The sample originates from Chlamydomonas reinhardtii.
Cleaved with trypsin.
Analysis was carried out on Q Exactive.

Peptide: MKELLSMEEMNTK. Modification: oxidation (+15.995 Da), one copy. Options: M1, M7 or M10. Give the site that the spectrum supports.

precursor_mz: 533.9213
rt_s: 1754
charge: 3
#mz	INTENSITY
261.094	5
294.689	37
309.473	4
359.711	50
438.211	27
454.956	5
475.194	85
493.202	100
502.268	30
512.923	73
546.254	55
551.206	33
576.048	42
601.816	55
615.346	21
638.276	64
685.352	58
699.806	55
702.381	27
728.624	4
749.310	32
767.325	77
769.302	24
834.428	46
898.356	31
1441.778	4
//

The position is M10, as in MKELLSMEEM[+15.9949]NTK. Looking at b9^2 at 546.254, y5 at 638.276 and y6 at 767.325, the match is with M10, not with M7. The fragment evidence, y8^2 at 493.202, y5 at 638.276 and y6 at 767.325, agrees with M10 but not with M1.

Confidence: confident, 99%
Explained peaks: y5 (638.28), y6 (767.33), y7 (898.36), y8^2 (493.20), b4 (502.27), b5 (615.35), b6 (702.38), b9^2 (546.25), y6-H2O (749.31), b6-NH3 (685.35)